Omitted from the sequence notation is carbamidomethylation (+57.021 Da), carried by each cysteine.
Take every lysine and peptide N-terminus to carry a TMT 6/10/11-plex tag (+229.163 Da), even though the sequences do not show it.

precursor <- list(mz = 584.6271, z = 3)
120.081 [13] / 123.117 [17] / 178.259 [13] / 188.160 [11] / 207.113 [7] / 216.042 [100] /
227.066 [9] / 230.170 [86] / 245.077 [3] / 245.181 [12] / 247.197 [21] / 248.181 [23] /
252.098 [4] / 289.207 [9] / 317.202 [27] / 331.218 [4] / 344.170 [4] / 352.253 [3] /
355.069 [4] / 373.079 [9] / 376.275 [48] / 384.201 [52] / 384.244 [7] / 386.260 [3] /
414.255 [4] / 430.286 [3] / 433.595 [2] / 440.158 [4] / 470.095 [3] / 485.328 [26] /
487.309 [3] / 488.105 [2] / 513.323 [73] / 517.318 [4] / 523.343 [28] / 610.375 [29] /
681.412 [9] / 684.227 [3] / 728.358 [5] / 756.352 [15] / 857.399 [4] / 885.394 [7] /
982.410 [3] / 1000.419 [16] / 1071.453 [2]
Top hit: SPVY(ph)EDAASFK
Estimated confidence: 99%
Modified residues: phosphorylation on Y4
Molecular formula: C71[13C]8H121N14[15N]2O26P
Mass error: +0.6 ppm
Cleavages seen: 10 of 10
Protein: Src substrate cortactin (CTTN, Q14247)
Position in protein: 418-428
Cleavage: one end was not made by the enzyme
Order taken from the database: none
Peak identities: immonium F at 120.081, immonium Y(ph) at 216.042, int ED-H2O at 227.066, intact tag at 230.170, int ED at 245.077, a1 at 289.207, b1 at 317.202, int Y(ph)E-H2O at 355.069, int Y(ph)E at 373.079, y1 at 376.275, a2 at 386.260, b2 at 414.255, int PVY(ph) at 440.158, int Y(ph)ED-H2O at 470.095, a3 at 485.328, int Y(ph)ED at 488.105, b3 at 513.323, y2 at 523.343, y3 at 610.375, y4 at 681.412, int PVY(ph)ED at 684.227, a4 at 728.358, b4 at 756.352, a5 at 857.399, b5 at 885.394, b6-H2O at 982.410, b6 at 1000.419, b7 at 1071.453

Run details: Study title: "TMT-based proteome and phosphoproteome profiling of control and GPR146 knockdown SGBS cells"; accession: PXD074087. The analysed material came from Homo sapiens. The study asks how the orphan receptor GPR146 shapes protein abundance and phosphorylation signalling in human SGBS preadipocytes. Control and GPR146 knockdown cells (three replicates each) were multiplexed with TMT6plex and analysed as total proteome input and as TiO2-enriched phosphopeptides, each fractionated by high-pH reversed phase. Digestion: trypsin. Precursors were fragmented using HCD; instrument: Orbitrap Fusion Lumos.